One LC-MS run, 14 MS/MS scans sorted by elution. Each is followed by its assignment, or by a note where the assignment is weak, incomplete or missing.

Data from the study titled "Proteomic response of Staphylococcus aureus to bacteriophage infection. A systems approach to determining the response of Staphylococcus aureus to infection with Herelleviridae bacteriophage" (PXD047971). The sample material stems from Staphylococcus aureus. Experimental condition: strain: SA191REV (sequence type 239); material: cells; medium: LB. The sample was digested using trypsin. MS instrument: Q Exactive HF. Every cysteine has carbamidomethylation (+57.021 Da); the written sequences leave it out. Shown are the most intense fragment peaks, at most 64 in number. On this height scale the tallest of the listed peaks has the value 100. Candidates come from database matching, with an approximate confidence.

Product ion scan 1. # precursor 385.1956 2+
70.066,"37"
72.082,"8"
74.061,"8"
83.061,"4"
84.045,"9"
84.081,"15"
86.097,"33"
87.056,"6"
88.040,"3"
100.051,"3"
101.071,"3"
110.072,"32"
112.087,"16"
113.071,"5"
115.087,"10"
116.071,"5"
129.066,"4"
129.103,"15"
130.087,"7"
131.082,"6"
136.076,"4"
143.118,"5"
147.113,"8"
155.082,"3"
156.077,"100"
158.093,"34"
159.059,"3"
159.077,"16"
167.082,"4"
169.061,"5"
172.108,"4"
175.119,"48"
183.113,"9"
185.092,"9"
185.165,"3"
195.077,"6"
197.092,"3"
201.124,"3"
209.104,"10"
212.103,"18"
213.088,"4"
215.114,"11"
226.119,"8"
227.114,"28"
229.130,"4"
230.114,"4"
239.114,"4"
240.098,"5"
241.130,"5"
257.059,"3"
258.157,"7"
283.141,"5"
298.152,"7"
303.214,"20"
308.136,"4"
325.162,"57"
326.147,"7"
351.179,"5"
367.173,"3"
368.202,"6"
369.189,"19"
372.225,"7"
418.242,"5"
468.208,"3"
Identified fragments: immonium P = 70.066, immonium Q-NH3 = 84.045, immonium K-NH3 = 84.081, immonium N = 87.056, a1 = 88.040, immonium Q = 101.071, y1-H2O = 129.103, y1-NH3 = 130.087, y1 = 147.113, a2 = 185.092, b2-H2O = 195.077, b2 = 213.088, y3 = 372.225
Top candidate: DPNAPQK, 55%

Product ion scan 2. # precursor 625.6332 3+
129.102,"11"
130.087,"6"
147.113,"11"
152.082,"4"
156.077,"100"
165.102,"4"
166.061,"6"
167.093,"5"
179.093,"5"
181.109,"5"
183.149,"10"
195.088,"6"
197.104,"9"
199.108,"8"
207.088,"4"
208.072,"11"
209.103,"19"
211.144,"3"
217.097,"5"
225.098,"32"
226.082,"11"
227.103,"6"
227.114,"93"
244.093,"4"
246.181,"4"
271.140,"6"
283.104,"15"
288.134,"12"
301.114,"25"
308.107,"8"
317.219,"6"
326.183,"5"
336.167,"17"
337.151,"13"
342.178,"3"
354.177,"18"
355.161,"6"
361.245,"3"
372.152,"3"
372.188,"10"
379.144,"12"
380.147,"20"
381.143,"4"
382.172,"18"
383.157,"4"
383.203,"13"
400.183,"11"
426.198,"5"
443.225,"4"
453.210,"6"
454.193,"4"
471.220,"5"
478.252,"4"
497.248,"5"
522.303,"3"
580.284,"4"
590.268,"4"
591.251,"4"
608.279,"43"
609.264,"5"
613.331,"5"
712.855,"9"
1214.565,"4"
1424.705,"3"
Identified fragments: y1-H2O = 129.102, y1-NH3 = 130.087, y1 = 147.113, a2 = 197.104, b2-H2O = 207.088, b4-H2O++ = 217.097, b2 = 225.098, y3 = 361.245, y5 = 613.331, y12++ = 712.855, y10 = 1214.565, y12 = 1424.705
Top candidate: SHPEPIEDNDKHDTIK, 55%; or SHPEPIEDNDKHETVK, 30%

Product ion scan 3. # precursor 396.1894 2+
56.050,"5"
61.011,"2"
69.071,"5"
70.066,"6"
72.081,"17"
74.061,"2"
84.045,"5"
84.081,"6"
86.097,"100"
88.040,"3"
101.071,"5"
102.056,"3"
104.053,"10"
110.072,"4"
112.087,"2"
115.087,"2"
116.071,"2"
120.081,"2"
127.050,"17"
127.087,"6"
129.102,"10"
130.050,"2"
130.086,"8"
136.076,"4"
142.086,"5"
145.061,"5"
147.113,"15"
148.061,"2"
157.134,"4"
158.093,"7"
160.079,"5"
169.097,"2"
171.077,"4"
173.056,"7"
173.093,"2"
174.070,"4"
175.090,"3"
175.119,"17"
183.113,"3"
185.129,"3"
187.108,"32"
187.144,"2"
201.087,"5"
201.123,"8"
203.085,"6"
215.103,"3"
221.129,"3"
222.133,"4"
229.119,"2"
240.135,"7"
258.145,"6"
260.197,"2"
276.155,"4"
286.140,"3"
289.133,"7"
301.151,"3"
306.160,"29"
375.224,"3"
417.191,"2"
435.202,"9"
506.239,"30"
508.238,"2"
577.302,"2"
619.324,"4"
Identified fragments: immonium E-H2O = 84.045, immonium L/I = 86.097, immonium D = 88.040, immonium E = 102.056, immonium M = 104.053, immonium R-NH3 = 112.087, a2 = 145.061, int. IA-CO = 157.134, y1-NH3 = 158.093, b2 = 173.056, int. AE-CO = 173.093, y1 = 175.119, int. IA = 185.129, int. AE = 201.087, int. DI-CO = 201.123, int. DI = 229.119, a3 = 258.145, b3 = 286.140, y2-NH3 = 289.133, y2 = 306.160, y3-H2O = 417.191, y3 = 435.202, y4 = 506.239, y5 = 619.324
Top candidate: GDIAEMR, 99%
Monoisotopic mass: 790.3643 Da
Organism: Staphylococcus aureus
Stretches of unproven order: G1-D2

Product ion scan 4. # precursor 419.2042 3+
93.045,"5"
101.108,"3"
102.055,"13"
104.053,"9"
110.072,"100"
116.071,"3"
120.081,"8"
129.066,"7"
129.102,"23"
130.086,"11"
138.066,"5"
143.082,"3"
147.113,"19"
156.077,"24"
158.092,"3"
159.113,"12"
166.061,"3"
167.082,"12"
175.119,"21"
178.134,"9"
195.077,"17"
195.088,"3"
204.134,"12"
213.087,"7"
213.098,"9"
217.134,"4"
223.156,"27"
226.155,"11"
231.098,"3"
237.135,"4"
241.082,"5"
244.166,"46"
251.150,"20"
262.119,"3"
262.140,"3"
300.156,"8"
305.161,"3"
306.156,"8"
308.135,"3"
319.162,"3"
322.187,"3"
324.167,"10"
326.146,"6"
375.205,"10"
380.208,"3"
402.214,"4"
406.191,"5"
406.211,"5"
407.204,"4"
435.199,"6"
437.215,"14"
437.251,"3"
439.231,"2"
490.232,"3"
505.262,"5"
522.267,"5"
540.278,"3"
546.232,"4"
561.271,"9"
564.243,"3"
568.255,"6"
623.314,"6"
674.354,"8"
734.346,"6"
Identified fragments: immonium K = 101.108, a1 = 102.055, immonium M = 104.053, immonium H = 110.072, y1-H2O = 129.102, y1-NH3 = 130.086, y1 = 147.113, y2-H2O = 226.155, a2 = 231.098, b2-H2O = 241.082, y2 = 244.166, int. LAD = 300.156, int. SVH-H2O = 306.156, int. HLA = 322.187, int. SVH = 324.167, y3 = 375.205, y7++ = 406.211, int. HLAD = 437.215, int. SVHL = 437.251, y4 = 490.232, y5 = 561.271, b5-H2O = 564.243, y6 = 674.354
Top candidate: EESVHLADMPK, 99%
Monoisotopic mass: 1254.5914 Da
Stretches of unproven order: E1-V4
Likely interfering peptide: TSHITIVVSDGK/3 at m/z 419.57, with y2 = 204.134, y3 = 319.162, b3 = 326.146, y4 = 406.191, b4 = 439.231, y5 = 505.262, b5 = 540.278

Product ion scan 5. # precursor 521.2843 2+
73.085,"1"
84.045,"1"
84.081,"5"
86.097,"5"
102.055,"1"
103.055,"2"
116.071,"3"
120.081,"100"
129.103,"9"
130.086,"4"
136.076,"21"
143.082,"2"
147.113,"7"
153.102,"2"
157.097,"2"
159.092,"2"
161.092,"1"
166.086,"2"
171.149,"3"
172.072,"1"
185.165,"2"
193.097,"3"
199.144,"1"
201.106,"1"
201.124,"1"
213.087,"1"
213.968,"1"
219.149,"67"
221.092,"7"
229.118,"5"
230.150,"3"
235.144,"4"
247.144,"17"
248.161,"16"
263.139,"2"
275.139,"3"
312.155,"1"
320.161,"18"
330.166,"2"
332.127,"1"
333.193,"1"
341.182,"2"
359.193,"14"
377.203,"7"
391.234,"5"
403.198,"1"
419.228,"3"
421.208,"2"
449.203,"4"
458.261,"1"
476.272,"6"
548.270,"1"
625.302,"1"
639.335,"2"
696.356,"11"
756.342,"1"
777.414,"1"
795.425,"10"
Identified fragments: immonium E-H2O = 84.045, immonium K-NH3 = 84.081, immonium E = 102.055, immonium F = 120.081, y1-H2O = 129.103, y1-NH3 = 130.086, immonium Y = 136.076, y1 = 147.113, int. VG = 157.097, int. VV-CO = 171.149, int. GY-CO = 193.097, int. VV = 199.144, int. VE-CO = 201.124, a2 = 219.149, int. GY = 221.092, int. VE = 229.118, y2-H2O = 230.150, int. YV-CO = 235.144, b2 = 247.144, y2 = 248.161, int. YV = 263.139, int. VET-H2O = 312.155, int. VGY = 320.161, int. VET = 330.166, y3-H2O = 359.193, y3 = 377.203, int. VVGY = 419.228, int. GYVE = 449.203, y4-H2O = 458.261, y4 = 476.272, y5 = 639.335, y6 = 696.356, y7-H2O = 777.414, y7 = 795.425
Top candidate: FVVGYVETK, 99%
Monoisotopic mass: 1040.5542 Da
Stretches of unproven order: F1-V2

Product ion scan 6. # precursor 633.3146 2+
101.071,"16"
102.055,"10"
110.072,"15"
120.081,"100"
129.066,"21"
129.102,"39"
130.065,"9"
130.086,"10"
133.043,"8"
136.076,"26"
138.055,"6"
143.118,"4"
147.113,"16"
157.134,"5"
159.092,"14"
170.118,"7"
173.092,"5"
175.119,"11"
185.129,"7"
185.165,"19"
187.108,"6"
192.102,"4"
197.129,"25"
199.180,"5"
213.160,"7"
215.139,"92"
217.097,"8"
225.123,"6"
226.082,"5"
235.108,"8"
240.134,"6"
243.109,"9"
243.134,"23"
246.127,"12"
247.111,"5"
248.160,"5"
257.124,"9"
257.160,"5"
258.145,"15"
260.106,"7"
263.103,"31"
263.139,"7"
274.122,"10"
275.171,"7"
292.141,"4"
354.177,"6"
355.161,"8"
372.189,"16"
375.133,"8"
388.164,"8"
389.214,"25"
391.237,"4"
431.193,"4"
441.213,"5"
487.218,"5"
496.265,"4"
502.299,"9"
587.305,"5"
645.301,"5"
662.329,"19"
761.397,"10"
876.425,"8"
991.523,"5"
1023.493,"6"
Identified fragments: immonium Q = 101.071, a1 = 102.055, immonium F = 120.081, y1-H2O = 129.102, y1-NH3 = 130.086, immonium C(cam) = 133.043, y1 = 147.113, a2 = 215.139, b2-H2O = 225.123, int. FD-CO = 235.108, int. NQ = 243.109, b2 = 243.134, int. CI-CO = 246.127, y2-H2O = 257.160, y2-NH3 = 258.145, int. VC = 260.106, int. FD = 263.103, int. CI = 274.122, y2 = 275.171, b3-H2O = 372.189, int. DVC = 375.133, int. CIN = 388.164, y3 = 389.214, b4-H2O = 487.218, y4 = 502.299, y5-NH3 = 645.301, y5 = 662.329, y6 = 761.397, y7 = 876.425, y8 = 1023.493
Top candidate: EIFDVCINQK, 99%
Monoisotopic mass: 1264.6122 Da
Stretches of unproven order: E1-I2

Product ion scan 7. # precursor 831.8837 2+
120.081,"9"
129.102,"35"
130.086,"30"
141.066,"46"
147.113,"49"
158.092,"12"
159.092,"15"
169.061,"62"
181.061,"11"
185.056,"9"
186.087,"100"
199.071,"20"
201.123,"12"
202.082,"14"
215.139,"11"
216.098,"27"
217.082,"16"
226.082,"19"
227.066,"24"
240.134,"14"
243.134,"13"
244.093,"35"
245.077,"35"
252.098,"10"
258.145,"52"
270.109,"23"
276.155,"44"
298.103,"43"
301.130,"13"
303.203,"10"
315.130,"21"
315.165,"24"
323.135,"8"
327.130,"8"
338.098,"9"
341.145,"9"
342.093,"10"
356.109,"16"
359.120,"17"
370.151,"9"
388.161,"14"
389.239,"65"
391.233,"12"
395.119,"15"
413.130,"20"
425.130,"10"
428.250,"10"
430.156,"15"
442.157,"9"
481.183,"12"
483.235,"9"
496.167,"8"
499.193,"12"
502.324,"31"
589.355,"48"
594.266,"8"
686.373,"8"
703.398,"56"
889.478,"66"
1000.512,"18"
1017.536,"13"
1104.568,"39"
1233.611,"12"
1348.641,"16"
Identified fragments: y1-H2O = 129.102, y1-NH3 = 130.086, y1 = 147.113, a2 = 158.092, immonium W = 159.092, b2-NH3 = 169.061, b2 = 186.087, int. ES-H2O = 199.071, int. SL = 201.123, int. NS = 202.082, int. LE-CO = 215.139, int. SQ = 216.098, int. ES = 217.082, int. NE-H2O = 226.082, int. ED-H2O = 227.066, int. LE = 243.134, int. NE = 244.093, int. ED = 245.077, y2-H2O = 258.145, y2 = 276.155, b3-NH3 = 298.103, int. WN = 301.130, b3 = 315.130, int. NSL = 315.165, int. NED = 359.120, int. WNS-H2O = 370.151, int. WNS = 388.161, y3 = 389.239, b4-NH3 = 413.130, int. NSLL = 428.250, b4 = 430.156, y4 = 502.324, y5 = 589.355, y6-NH3 = 686.373, y6 = 703.398, y7 = 889.478, y8-NH3 = 1000.512, y8 = 1017.536, y9 = 1104.568, y10 = 1233.611, y11 = 1348.641
Top candidate: ANEDESQWNSLLEK, 99%
Monoisotopic mass: 1661.7533 Da
Organism: Staphylococcus aureus
Stretches of unproven order: A1-N2

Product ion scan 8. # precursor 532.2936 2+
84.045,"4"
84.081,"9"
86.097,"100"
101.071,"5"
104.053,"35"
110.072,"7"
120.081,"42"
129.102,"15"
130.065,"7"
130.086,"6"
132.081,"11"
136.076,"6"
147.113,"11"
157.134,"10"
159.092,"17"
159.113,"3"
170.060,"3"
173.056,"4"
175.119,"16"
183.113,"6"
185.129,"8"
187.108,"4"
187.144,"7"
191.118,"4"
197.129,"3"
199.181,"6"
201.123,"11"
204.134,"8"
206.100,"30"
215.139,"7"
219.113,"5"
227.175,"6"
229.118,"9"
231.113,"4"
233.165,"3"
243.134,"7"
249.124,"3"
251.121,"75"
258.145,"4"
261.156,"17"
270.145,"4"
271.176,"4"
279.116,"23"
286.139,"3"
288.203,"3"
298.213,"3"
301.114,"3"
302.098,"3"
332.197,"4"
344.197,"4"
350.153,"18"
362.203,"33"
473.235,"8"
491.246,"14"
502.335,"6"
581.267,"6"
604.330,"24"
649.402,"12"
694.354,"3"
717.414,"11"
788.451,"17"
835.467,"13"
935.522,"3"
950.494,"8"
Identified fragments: immonium E-H2O = 84.045, immonium L/I = 86.097, immonium F = 120.081, y1 = 175.119, a2 = 201.123, b2 = 229.118, a3 = 258.145, y2-NH3 = 271.176, b3 = 286.139, y2 = 288.203, int. DGE = 302.098, y4 = 502.335, y5 = 649.402, y7 = 835.467, y8 = 950.494
Top candidate: IDGEFTIIR, 99%
Monoisotopic mass: 1062.5710 Da
Organism: Staphylococcus aureus
Stretches of unproven order: T6-I7

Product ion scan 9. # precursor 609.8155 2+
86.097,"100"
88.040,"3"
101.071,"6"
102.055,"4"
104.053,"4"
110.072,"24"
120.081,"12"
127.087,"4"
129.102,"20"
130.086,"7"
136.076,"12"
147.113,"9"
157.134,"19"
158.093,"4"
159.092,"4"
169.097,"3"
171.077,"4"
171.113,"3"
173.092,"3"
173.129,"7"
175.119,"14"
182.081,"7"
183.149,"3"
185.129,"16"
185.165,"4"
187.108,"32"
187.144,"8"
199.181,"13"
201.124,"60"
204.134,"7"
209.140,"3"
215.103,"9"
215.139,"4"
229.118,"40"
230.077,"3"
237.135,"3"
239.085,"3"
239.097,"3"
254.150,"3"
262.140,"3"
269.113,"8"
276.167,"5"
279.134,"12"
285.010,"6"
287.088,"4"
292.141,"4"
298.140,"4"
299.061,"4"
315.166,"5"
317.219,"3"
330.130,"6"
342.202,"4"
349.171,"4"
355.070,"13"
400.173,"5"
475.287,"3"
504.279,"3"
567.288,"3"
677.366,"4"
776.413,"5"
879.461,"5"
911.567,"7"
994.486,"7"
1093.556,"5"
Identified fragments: immonium L/I = 86.097, a1 = 88.040, immonium Q = 101.071, y1-H2O = 129.102, y1-NH3 = 130.086, y1 = 147.113, a2 = 187.108, b2 = 215.103, y2 = 262.140, int. SVQ = 315.166, b3 = 330.130, y3 = 349.171, y7 = 776.413
Top candidate: DVDLSVQLSDK, 99%
Monoisotopic mass: 1217.6139 Da
Organism: Staphylococcus aureus
Stretches of unproven order: D1-V2, S5-L8

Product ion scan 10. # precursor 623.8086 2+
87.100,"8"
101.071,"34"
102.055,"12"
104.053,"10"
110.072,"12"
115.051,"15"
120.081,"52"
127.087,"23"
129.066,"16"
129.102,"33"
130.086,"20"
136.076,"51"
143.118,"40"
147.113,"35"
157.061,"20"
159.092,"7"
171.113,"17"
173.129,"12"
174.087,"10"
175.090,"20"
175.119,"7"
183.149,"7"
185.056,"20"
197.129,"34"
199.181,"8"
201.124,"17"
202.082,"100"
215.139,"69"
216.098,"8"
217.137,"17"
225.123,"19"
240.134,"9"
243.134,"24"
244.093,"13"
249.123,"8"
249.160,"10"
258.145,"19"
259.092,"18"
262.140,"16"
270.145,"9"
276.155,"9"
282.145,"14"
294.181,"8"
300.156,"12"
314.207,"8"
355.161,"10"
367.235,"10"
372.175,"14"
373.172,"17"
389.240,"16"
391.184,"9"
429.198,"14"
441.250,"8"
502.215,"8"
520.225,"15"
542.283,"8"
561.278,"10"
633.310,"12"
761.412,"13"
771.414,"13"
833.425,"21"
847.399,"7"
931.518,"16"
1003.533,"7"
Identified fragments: immonium Q = 101.071, immonium F = 120.081, y1-H2O = 129.102, y1-NH3 = 130.086, immonium Y = 136.076, y1 = 147.113, y2 = 294.181, y3 = 441.250, y6 = 847.399
Top candidate: ASQLYQDFFK, 90%
Monoisotopic mass: 1245.6030 Da
Stretches of unproven order: A1-L4, Y5-D7

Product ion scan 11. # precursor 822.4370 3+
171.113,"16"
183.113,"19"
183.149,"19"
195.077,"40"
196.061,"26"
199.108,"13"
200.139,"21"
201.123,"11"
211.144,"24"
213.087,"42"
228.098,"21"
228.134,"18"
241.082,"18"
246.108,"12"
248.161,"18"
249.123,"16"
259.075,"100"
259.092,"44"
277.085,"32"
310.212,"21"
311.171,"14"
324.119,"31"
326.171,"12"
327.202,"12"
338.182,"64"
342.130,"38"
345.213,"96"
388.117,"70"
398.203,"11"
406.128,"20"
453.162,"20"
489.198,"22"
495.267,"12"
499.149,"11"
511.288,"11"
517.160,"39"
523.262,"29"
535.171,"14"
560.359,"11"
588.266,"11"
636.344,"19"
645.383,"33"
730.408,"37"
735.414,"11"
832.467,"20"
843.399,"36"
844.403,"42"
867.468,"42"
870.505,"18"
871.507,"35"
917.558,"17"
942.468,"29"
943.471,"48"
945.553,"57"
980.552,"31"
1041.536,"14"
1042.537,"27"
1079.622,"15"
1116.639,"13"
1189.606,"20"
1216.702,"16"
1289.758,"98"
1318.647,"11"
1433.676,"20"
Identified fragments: b2-CH4SO = 213.087, int. STG-H2O = 228.098, int. STG = 246.108, y2 = 248.161, b2-H2O = 259.075, b2 = 277.085, int. PLV = 310.212, y3-H2O = 327.202, b3-CH4SO = 342.130, y3 = 345.213, b3-H2O = 388.117, b3 = 406.128, b4-H2O = 517.160, b4 = 535.171, int. PLVLH = 560.359, y13++ = 645.383, y8 = 730.408, y9 = 867.468, y10 = 980.552, y11 = 1079.622, y13 = 1289.758
Top candidate: EM(+15.99)EEIGLSTGLPLVLHGGTGIPTK, 90%
Monoisotopic mass: 2464.2883 Da
Organism: Staphylococcus aureus
Stretches of unproven order: E1-M2, I5-L11, P12-L13, G17-I21, T23-K24
Likely interfering peptide: IPDEFVVGYGLDYR/2 at m/z 821.91, with b2 = 211.144, b3 = 326.171, y2 = 338.182, y7 = 843.399, y8 = 942.468, y9 = 1041.536

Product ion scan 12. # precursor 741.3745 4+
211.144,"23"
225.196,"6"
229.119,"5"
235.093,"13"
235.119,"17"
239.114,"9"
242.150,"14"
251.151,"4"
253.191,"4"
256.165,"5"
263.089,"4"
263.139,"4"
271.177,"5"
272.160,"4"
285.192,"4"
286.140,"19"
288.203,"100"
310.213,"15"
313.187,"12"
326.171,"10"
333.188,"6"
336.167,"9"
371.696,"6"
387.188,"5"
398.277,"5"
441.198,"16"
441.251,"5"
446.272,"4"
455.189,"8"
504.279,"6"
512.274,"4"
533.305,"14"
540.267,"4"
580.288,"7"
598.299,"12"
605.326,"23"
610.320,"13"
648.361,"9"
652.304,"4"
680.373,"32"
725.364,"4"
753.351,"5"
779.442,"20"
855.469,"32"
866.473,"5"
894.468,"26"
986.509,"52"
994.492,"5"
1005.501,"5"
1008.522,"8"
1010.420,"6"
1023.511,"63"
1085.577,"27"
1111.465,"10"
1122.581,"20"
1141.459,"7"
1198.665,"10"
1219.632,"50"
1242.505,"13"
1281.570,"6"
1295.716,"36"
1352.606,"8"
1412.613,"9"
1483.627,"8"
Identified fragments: int. LAG = 242.150, b3 = 256.165, y2-NH3 = 271.177, int. GLT = 272.160, a4 = 285.192, int. GLD = 286.140, y2 = 288.203, int. PLV = 310.213, b4 = 313.187, y6++ = 371.696, int. TGLD = 387.188, int. MPLV = 441.251, int. HTTD = 455.189, y4 = 504.279, y5 = 605.326, y11++ = 648.361, y6-NH3 = 725.364, y7 = 855.469, y8 = 986.509, y9 = 1085.577, y10 = 1198.665, y11 = 1295.716
Top candidate: ALAGLTGLDTHQADDGMPLVMLHTTDLR, 90%
Monoisotopic mass: 2961.4688 Da
Stretches of unproven order: A1-A3, L5-M17, T25-D26, L27-R28

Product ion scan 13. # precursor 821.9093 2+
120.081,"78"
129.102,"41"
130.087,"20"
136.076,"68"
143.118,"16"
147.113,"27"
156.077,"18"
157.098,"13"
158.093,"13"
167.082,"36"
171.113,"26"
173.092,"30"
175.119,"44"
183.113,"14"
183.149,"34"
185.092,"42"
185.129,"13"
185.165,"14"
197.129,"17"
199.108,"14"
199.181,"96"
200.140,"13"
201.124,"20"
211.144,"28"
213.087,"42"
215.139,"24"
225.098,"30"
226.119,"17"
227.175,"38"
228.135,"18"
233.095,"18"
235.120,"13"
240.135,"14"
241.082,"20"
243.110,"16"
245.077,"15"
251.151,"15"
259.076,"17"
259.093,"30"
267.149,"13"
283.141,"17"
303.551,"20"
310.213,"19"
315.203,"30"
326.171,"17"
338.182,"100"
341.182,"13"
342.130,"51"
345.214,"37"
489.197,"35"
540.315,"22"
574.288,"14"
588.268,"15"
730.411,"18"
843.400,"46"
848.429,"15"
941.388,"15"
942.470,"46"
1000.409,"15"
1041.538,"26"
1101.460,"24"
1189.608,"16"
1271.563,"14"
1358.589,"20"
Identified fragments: immonium F = 120.081, immonium Y = 136.076, y1-NH3 = 158.093, y1 = 175.119, a2 = 183.149, b2 = 211.144, b3 = 326.171, y2 = 338.182, int. PDE = 342.130, int. PDEF = 489.197, int. PDEFV = 588.268, y7 = 843.400, y8 = 942.470, y9 = 1041.538
Top candidate: IPDEFVVGYGLDYR, 99%
Monoisotopic mass: 1641.8039 Da
Organism: Staphylococcus aureus
Stretches of unproven order: I1-P2, E4-F5, G8-D12

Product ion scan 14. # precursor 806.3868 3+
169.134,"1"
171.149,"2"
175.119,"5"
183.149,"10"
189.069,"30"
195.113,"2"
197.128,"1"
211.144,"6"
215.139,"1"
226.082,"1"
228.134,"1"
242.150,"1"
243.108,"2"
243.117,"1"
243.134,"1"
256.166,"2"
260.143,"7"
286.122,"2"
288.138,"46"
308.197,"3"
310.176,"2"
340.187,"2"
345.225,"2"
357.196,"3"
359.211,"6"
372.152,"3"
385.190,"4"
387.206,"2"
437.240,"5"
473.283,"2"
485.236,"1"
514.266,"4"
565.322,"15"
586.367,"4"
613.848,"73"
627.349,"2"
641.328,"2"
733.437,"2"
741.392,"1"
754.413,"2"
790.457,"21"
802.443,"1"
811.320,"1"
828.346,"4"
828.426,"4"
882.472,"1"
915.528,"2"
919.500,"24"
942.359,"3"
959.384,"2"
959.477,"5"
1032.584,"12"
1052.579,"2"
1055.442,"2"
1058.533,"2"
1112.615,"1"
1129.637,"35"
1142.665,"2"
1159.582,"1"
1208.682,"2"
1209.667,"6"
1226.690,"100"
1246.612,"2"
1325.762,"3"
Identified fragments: b2-NH3 = 226.082, b2 = 243.108, y2 = 310.176, b3 = 372.152, b4 = 485.236, y4 = 514.266, y5 = 627.349, y6 = 741.392, b7-NH3 = 811.320, b7 = 828.346, y7 = 828.426, b8-NH3 = 942.359, b8 = 959.384, b9-NH3 = 1055.442, y9 = 1058.533, y10 = 1159.582, y11 = 1246.612
Top candidate: NQELNNDMIVSTVMSNLGFYK, 90%
Monoisotopic mass: 2416.1403 Da
Organism: Staphylococcus aureus
Stretches of unproven order: N1-Q2, N5-D7, I9-V10, V13-M14, G18-F19, Y20-K21